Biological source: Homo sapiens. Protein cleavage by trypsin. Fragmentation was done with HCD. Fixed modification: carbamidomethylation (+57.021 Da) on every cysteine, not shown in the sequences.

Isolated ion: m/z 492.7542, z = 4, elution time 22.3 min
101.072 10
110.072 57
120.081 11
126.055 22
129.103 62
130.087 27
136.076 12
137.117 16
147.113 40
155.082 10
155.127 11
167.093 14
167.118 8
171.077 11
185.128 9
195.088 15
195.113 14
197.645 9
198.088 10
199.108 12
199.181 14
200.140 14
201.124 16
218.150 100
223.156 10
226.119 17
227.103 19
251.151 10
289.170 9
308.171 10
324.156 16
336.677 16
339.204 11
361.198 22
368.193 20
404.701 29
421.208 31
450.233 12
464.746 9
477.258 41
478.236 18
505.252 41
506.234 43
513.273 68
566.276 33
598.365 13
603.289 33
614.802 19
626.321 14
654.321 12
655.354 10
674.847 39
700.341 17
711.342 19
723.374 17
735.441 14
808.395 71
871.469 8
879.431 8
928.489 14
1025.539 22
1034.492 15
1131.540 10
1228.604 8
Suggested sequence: QSLGHPPPEPGPDRVADAK
Certainty: 99%
Modifications: none
Chemical formula: C85H134N26O28
Protein match: cAMP-dependent protein kinase type II-alpha regulatory subunit (PRKAR2A, P13861)
Taxon: Homo sapiens
Residues the ladder does not order: Q1-H5, P8-E9, P12-A16
Ions assigned:
mz,ion
218.150,y2
513.273,y10++
129.103,y1-H2O
110.072,imm. H
506.234,b5-NH3
505.252,b5-H2O
147.113,y1
674.847,y13++
603.289,b6-NH3
421.208,internal-PPPE
130.087,y1-NH3
1025.539,y10
368.193,b4-H2O
227.103,internal-PE
700.341,b7-NH3
723.374,y14++
324.156,internal-PPE
201.124,y2-NH3
195.088,internal-GH
626.321,y12++
200.140,y2-H2O
928.489,y9
167.093,y3++
195.113,internal-PP
654.321,internal-PDRVAD
450.233,y13+++
199.108,internal-PE-CO
308.171,internal-LGH
198.088,b2-H2O
101.072,a1
155.082,internal-PG
464.746,y9++
871.469,y8
167.118,internal-PP-CO